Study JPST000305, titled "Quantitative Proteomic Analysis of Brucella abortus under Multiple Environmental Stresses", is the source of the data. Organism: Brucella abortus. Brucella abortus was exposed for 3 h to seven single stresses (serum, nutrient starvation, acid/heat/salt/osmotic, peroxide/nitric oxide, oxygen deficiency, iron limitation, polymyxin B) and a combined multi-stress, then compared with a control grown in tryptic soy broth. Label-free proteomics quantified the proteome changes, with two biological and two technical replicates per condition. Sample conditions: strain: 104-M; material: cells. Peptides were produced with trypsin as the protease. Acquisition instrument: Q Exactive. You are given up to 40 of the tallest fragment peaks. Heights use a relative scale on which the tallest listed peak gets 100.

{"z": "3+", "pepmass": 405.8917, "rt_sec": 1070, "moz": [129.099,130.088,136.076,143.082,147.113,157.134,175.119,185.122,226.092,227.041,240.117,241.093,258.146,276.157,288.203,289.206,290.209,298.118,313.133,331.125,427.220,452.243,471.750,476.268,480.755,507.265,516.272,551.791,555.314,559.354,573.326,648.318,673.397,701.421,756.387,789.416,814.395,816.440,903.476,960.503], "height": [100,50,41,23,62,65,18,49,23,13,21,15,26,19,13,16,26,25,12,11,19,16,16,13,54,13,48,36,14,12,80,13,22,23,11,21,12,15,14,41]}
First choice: IAAGSDKPSLEK, probability 99%
PTMs: none
Chemical formula: C52H90N14O19
Monoisotopic mass: 1214.6507 Da
Precursor mass error: +2.1 ppm
Bonds covered: 10 of 11
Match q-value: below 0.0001
Taxon: Brucella abortus
Order taken from the database: S9-L10
Ion assignments: 130.088 [y1-17] | 143.082 [int. AA] | 147.113 [y1] | 157.134 [a2] | 258.146 [y2-18] | 276.157 [y2] | 331.125 [int. AGSD] | 427.220 [int. PSLE] | 452.243 [y8^2] | 471.750 [y9-18^2] | 476.268 [y4] | 480.755 [y9^2] | 507.265 [y10-18^2] | 516.272 [y10^2] | 551.791 [y11^2] | 555.314 [y5-18] | 573.326 [y5] | 701.421 [y6] | 816.440 [y7] | 903.476 [y8] | 960.503 [y9]